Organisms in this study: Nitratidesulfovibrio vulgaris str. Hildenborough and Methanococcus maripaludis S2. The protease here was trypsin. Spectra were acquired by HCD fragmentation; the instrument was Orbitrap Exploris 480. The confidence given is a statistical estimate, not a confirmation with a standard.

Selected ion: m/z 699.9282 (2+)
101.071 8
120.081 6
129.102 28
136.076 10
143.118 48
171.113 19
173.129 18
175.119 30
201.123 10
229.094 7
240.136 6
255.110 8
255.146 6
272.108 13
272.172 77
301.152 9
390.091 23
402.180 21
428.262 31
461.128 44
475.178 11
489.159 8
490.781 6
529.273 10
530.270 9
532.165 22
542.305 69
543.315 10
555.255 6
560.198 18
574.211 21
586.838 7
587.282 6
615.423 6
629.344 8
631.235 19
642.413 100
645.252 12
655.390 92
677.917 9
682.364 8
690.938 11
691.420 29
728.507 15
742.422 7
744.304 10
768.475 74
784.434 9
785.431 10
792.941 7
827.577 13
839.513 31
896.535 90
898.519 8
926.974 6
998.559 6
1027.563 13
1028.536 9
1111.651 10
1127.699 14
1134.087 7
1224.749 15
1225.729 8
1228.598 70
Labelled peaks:
175.119 y1+
615.423 y5+
728.507 y6+
827.577 y7+
1127.699 y10+
642.413 y11++
784.434 b7+
998.559 b9+
1111.651 b10+
1224.749 b11+
255.110 b2-NH3+
555.255 b5-NH3+
490.781 b9-H2O++
691.420 precursor-NH3++
Top candidate: DRSNVVIITILR
Probability correct: 99%
Modifications: none
Chemical formula: C61H111N19O18
Theoretical neutral mass: 1397.8354 Da
Precursor mass error: +4.6 ppm
Cleavages seen: 8 of 11
From protein: Uracil phosphoribosyltransferase (upp, Q6LZE9)
Protein positions: 76-87
Protein's organism: Methanococcus maripaludis
Order taken from the database: S3-V5, I8-T9